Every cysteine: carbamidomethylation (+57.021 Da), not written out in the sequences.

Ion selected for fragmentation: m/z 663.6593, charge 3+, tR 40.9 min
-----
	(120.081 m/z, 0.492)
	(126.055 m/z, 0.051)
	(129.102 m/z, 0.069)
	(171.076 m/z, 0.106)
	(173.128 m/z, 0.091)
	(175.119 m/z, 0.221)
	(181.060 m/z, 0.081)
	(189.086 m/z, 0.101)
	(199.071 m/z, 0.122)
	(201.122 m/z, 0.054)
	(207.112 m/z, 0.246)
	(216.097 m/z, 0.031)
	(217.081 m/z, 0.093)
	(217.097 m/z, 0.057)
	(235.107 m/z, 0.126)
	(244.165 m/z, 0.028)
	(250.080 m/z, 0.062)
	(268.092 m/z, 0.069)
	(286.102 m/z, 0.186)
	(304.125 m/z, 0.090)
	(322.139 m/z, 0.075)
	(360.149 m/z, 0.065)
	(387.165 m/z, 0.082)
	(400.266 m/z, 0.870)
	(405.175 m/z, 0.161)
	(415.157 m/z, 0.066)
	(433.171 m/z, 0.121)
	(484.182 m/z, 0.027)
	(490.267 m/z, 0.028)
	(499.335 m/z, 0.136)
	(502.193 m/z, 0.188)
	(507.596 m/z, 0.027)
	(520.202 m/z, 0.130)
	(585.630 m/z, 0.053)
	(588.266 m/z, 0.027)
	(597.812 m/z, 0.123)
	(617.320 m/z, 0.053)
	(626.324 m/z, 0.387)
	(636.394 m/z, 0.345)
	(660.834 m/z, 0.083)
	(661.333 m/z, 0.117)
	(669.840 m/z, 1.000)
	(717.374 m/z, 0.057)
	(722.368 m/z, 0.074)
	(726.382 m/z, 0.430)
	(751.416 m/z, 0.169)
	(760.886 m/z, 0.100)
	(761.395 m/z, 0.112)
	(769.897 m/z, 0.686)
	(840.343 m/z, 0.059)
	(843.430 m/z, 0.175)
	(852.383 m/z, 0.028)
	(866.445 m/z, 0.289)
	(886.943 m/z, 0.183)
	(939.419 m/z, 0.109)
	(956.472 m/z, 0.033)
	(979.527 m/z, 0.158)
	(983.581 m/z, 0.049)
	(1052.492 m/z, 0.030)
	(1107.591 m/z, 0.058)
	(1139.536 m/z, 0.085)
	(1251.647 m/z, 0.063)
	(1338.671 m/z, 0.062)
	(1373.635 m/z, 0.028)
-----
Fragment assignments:
| m/z | ion |
|---|---|
| 175.119 | y1 |
| 400.266 | y3 |
| 499.335 | y4 |
| 636.394 | y5 |
| 751.416 | y6 |
| 866.445 | y7 |
| 979.527 | y8 |
| 490.267 | y8++ |
| 1107.591 | y9 |
| 597.812 | y10++ |
| 1251.647 | y11 |
| 626.324 | y11++ |
| 1338.671 | y12 |
| 669.840 | y12++ |
| 726.382 | y13++ |
| 769.897 | y14++ |
| 843.430 | y15++ |
| 886.943 | y16++ |
| 217.081 | b2 |
| 617.320 | y11-H2O++ |
| 660.834 | y12-H2O++ |
| 661.333 | y12-NH3++ |
| 717.374 | y13-H2O++ |
| 760.886 | y14-H2O++ |
| 199.071 | b2-H2O |
| 286.102 | b3-H2O |
| 433.171 | b4-H2O |
| 520.202 | b5-H2O |
| 189.086 | a2 |
| 173.128 | SL-CO internal |
| 201.122 | SL internal |
| 207.112 | SF-CO internal |
| 216.097 | SQ internal |
| 217.097 | SF-H2O internal |
| 235.107 | SF internal |
| 304.125 | SSF-H2O internal |
| 322.139 | SSF internal |
| 360.149 | SGSQ internal |
| 120.081 | Imm-F |
| 761.395 | y14-H2O++ 13C |
Rank 1: ESSFSLSGSQIDDHVPKR
Reliability: secure, 99%
Alternatives: none
Calculated mass: 1987.9599 Da | Intensity explained: 83% | Backbone bonds with an ion: 15 of 17 | Protein match: Dihydropyrimidinase-related protein 5 (DPYSL5, Q9BPU6) | Neutral mass: 1987.956 Da | Order not fixed by the main ion series: E1-S2, P16-K17

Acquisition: The sample is from Homo sapiens. Ions fragmented via HCD.